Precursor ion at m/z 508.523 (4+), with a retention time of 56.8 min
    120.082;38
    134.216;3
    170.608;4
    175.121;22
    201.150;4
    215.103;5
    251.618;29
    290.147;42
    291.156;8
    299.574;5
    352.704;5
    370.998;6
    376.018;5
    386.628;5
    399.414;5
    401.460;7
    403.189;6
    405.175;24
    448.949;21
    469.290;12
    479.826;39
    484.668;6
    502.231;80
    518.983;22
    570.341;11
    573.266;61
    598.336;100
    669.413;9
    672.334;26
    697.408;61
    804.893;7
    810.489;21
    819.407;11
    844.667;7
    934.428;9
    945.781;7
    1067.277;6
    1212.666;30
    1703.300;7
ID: RVVNEVLSTVDFVAPDDR 0.99
Modified residues: none
Elemental formula: C88H143N25O30
Bonds covered: 12 of 17
From protein: tRNA-dihydrouridine(20) synthase [NAD(P)+]-like (DUS2, Q9NX74)
Residues whose order the peaks leave open: R1-N4, S8-V10
Matched peaks:
    120.082;38 <immonium F>
    134.216;3 <?>
    170.608;4 <?>
    175.121;22 <y_1>
    201.150;4 <?>
    215.103;5 <internal VD>
    251.618;29 <y_4²⁺>
    290.147;42 <y_2>
    291.156;8 <b_5-NH3²⁺>
    299.574;5 <?>
    352.704;5 <?>
    370.998;6 <?>
    376.018;5 <?>
    386.628;5 <?>
    399.414;5 <?>
    401.460;7 <?>
    403.189;6 <?>
    405.175;24 <y_3>
    448.949;21 <?>
    469.290;12 <b_4>
    479.826;39 <?>
    484.668;6 <?>
    502.231;80 <y_4>
    518.983;22 <?>
    570.341;11 <a_5>
    573.266;61 <y_5>
    598.336;100 <b_5>
    669.413;9 <a_6>
    672.334;26 <y_6>
    697.408;61 <b_6>
    804.893;7 <?>
    810.489;21 <b_7>
    819.407;11 <y_7>
    844.667;7 <?>
    934.428;9 <y_8>
    945.781;7 <?>
    1067.277;6 <?>
    1212.666;30 <b_11>
    1703.300;7 <?>

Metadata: In terms of species, the sample is from Homo sapiens. For digestion, trypsin was used. Acquired with HCD fragmentation.